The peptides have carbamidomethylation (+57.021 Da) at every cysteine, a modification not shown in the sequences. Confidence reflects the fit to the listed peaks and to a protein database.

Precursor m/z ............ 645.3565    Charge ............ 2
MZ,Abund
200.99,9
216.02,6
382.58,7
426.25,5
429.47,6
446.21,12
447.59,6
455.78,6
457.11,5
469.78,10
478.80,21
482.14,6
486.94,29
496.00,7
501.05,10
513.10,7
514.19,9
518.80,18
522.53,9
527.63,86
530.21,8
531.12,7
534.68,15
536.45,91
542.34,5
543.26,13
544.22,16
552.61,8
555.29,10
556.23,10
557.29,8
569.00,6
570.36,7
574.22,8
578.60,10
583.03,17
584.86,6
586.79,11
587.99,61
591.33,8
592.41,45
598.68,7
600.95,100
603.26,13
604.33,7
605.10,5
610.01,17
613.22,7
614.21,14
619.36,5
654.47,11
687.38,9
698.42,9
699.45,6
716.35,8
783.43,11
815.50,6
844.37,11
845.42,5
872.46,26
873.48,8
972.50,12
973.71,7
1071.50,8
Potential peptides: {"DSSKGKLQKVEA": "99%"}
Calculated mass: 1288.6987 Da
Precursor error: -0.2 ppm
Explained intensity: 49%
Bonds covered: 11 of 11
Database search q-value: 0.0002
Order taken from the database: none
Labelled peaks:
  600.95 b11++
  536.45 b10++
  587.99 y11++
  486.94 b9++
  872.46 y8
  544.22 y10++
  603.26 b6
  446.21 y4
  972.50 b9
  844.37 b8
  556.23 y5-H2O
  501.05 y9++
  687.38 y6
  698.42 b7-H2O
  574.22 y5
  1071.50 b10
  716.35 b7
  873.48 y8 M+1
  604.33 b6 M+1
  815.50 y7
  845.42 b8 M+1
  457.11 b5-H2O

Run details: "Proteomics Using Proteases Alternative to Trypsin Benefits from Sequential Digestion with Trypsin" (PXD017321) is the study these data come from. This sample is of Schizosaccharomyces pombe OY26 origin. Experimental condition: strain: oy26; material: whole cell lysate; extract: in-gel digest with AspN. Proteins were cut into peptides with Asp-N. These are CID spectra acquired on LTQ Orbitrap Elite. Fragment masses are of low resolution, good to about 0.5 m/z.